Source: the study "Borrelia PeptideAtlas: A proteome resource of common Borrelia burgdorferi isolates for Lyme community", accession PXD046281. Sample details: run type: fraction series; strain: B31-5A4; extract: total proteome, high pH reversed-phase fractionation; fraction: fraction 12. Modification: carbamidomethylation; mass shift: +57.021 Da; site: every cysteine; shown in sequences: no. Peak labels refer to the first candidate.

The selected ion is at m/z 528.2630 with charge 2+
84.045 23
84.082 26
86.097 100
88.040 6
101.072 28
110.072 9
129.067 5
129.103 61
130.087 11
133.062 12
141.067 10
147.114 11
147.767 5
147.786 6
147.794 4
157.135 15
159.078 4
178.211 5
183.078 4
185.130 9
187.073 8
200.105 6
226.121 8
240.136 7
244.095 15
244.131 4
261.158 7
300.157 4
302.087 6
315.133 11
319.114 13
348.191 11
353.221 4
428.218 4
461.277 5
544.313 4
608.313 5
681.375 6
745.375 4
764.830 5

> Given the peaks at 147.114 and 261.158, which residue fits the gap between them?
The distance between the peaks is 114.044, which fits the residue mass of asparagine (N), 114.043.

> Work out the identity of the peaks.
y(1)+ +K	147.114
y(2)+ +N	261.158
y(3)+ +S	348.191
y(4)+ +I	461.277
b(2)+ +(+42.01)-EK	300.157
y(1)-H2O+	129.103
y(1)-NH3+	130.087
y(2)-NH3+	244.131
imm E-H2O	84.045
imm K-NH3	84.082
imm L/I	86.097

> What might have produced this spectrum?
  (+42.01)-EKKS(+79.97)ISNK (prob. 0.98)